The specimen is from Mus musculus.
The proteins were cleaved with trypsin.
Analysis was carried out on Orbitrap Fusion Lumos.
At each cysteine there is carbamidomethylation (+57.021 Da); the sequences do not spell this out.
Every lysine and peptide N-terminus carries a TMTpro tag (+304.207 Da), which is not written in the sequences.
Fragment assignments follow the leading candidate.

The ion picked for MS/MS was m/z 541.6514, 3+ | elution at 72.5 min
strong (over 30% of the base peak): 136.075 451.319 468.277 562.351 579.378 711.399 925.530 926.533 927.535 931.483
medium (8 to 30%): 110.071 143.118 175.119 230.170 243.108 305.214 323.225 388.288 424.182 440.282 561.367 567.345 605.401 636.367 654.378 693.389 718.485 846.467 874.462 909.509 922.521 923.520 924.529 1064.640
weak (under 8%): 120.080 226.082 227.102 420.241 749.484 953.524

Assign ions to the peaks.
y1 451.319, y2 579.378, y4 749.484, b1 468.277, b2 567.345, b3 654.378, b4 711.399, b5 874.462, b6 931.483, y2-H2O 561.367, y2-NH3 562.351, b3-H2O 636.367, b4-H2O 693.389, a1 440.282, a5 846.467, imm Y 136.075, intact tag 305.214

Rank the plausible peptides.
  YVSGYGLQK, confident, 99%

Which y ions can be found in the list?
y1, y2 and y4.